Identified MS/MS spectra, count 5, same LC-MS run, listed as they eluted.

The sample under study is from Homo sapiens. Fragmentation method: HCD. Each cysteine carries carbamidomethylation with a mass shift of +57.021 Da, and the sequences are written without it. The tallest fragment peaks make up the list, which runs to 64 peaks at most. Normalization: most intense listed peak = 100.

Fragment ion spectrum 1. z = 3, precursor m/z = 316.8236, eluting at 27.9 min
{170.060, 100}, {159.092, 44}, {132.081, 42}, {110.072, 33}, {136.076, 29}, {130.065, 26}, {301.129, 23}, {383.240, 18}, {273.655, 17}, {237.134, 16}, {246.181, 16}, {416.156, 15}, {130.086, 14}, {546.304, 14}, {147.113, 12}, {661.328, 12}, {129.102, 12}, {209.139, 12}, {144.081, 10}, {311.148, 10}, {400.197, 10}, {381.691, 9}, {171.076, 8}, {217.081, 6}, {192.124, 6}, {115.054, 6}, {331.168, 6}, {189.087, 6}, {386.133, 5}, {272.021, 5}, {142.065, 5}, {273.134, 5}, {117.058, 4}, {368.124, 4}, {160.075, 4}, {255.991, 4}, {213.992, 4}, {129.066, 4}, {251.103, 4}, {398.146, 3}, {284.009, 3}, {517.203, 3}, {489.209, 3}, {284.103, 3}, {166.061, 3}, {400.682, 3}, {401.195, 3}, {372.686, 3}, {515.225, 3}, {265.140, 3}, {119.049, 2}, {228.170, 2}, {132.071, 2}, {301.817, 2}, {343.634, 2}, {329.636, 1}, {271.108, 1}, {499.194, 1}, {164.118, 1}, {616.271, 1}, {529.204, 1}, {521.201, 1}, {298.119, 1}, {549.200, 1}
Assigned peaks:
  110.072 imm(H)
  129.102 y1-18
  130.086 y1-17
  136.076 imm(Y)
  147.113 y1
  159.092 imm(W)
  192.124 y3^2
  228.170 y2-18
  246.181 y2
  265.140 y4-17^2
  273.655 y4^2
  311.148 precursor-17^3
  331.168 y5^2
  372.686 y6-18^2
  381.691 y6^2
  383.240 y3
  400.197 int(YHV)
  416.156 int(DYH)
  515.225 int(DYHV)
  517.203 int(TDYH)
  546.304 y4
  661.328 y5
Ranked matches:
1) WTDYHVK [confident]

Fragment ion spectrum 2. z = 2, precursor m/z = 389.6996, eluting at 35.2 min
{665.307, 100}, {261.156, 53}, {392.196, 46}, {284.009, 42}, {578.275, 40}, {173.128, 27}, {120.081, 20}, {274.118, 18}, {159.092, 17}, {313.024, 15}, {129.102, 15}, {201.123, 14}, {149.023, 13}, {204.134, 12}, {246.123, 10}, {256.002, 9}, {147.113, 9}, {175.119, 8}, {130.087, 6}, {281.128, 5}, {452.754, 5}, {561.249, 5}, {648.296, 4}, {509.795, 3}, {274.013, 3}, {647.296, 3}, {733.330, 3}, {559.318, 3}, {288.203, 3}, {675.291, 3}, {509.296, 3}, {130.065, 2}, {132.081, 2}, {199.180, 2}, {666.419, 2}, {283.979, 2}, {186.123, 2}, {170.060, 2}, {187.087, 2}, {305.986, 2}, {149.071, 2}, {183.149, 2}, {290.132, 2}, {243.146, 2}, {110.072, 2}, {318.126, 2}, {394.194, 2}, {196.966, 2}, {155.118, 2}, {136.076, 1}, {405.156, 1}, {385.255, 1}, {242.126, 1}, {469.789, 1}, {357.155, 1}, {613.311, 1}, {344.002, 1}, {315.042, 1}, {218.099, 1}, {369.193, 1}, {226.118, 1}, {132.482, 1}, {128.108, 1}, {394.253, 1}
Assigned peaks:
  129.102 y1-18
  130.087 y1-17
  147.113 y1
  159.092 imm(W)
  173.128 a2
  186.123 y2-18
  201.123 b2
  204.134 y2
  243.146 y3-18
  246.123 int(SW-28)
  261.156 y3
  274.118 int(SW)
  281.128 y5-17^2
  290.132 int(WM-28)
  318.126 int(WM)
  369.193 b3-18
  392.196 y4
  405.156 int(SWM)
  561.249 y5-17
  578.275 y5
  647.296 y6-18
  665.307 y6
Ranked matches:
1) ISWMGGK [confident]

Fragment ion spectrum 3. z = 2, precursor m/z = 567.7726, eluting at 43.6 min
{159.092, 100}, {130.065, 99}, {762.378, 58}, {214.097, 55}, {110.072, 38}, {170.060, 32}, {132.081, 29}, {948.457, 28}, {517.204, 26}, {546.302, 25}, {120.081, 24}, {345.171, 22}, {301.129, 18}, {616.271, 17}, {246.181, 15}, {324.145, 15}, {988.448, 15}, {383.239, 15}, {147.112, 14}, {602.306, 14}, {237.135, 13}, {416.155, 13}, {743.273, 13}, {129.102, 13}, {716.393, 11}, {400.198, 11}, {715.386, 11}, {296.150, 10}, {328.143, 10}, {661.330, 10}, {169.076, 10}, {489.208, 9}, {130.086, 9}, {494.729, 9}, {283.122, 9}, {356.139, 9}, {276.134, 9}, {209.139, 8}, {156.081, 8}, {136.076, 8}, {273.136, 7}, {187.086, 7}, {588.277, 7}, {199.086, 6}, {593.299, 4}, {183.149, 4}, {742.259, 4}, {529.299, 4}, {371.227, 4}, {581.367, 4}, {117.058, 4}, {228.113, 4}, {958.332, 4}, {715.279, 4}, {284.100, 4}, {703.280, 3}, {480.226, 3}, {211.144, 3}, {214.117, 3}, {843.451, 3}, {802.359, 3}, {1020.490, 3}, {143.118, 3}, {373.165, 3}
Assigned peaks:
  110.072 imm(H)
  129.102 y1-18
  130.086 y1-17
  136.076 imm(Y)
  147.112 y1
  159.092 imm(W)
  246.181 y2
  345.171 a2
  373.165 b2
  383.239 y3
  400.198 int(YHV)
  416.155 int(DYH)
  517.204 int(TDYH)
  546.302 y4
  661.330 y5
  762.378 y6
  948.457 y7
Ranked matches:
1) WWTDYHVK [confident]

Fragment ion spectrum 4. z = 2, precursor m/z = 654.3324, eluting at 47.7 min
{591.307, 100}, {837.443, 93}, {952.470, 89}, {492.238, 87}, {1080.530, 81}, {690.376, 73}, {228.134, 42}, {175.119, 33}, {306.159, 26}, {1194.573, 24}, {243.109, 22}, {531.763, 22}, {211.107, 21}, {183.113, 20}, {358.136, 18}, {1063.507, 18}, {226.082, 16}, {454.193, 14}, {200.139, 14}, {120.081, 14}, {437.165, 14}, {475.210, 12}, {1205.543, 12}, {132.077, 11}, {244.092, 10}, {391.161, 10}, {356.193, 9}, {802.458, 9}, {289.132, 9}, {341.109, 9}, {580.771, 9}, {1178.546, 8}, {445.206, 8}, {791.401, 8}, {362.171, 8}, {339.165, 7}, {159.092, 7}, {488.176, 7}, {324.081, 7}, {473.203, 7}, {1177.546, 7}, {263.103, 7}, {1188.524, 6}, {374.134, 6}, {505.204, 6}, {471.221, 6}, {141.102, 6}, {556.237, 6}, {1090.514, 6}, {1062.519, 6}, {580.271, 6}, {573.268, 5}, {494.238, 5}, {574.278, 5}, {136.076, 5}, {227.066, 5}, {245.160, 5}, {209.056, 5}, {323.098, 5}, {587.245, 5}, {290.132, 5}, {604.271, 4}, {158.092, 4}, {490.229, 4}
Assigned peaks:
  120.081 imm(F)
  158.092 y1-17
  159.092 imm(W)
  175.119 y1
  200.139 a2
  211.107 b2-17
  228.134 b2
  243.109 int(NQ)
  244.092 int(QD)
  263.103 int(DF)
  289.132 y2-17
  306.159 y2
  339.165 b3-17
  356.193 b3
  358.136 int(NQD)
  362.171 int(DFV)
  391.161 int(QDF)
  454.193 b4-17
  471.221 b4
  475.210 y3-17
  490.229 int(QDFV)
  492.238 y3
  505.204 int(NQDF)
  531.763 y8-18^2
  574.278 y4-17
  591.307 y4
  690.376 y5
  837.443 y6
  952.470 y7
  1062.519 y8-18
  1063.507 y8-17
  1080.530 y8
  1177.546 y9-17
  1178.546 y9-17+i
  1194.573 y9
Ranked matches:
1) INQDFVVWMR [confident]

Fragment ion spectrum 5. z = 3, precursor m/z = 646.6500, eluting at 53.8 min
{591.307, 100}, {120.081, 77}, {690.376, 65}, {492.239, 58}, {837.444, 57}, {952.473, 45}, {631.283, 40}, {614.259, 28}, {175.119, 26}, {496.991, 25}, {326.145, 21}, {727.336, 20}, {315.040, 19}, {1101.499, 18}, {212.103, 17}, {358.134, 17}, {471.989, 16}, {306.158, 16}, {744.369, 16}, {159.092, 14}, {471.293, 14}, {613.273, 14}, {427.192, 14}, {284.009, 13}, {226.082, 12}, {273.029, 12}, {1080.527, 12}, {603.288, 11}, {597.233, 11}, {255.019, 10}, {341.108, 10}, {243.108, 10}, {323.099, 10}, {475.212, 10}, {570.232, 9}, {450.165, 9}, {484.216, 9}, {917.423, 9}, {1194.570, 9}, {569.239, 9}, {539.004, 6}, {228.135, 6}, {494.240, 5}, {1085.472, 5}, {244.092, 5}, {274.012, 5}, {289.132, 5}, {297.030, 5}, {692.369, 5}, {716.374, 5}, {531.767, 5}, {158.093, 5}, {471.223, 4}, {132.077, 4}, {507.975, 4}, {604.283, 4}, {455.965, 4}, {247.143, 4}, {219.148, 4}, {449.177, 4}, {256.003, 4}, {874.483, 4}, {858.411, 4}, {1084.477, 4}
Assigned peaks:
  120.081 imm(F)
  158.093 y1-17
  159.092 imm(W)
  175.119 y1
  212.103 b2
  219.148 int(FV-28)
  228.135 int(IN)
  243.108 int(NQ)
  244.092 int(QD)
  247.143 int(FV)
  289.132 y2-17
  306.158 y2
  326.145 b3
  358.134 int(NQD)
  427.192 b4
  471.223 int(INQD)
  475.212 y3-17
  484.216 b5
  492.239 y3
  531.767 y8-18^2
  591.307 y4
  603.288 a6
  613.273 b6-18
  614.259 b6-17
  631.283 b6
  690.376 y5
  716.374 a7
  727.336 b7-17
  744.369 b7
  837.444 y6
  858.411 b8
  952.473 y7
  1080.527 y8
  1084.477 b10-17
  1101.499 b10
  1194.570 y9
Ranked matches:
1) PNNTGFINQDFVVWMR [confident]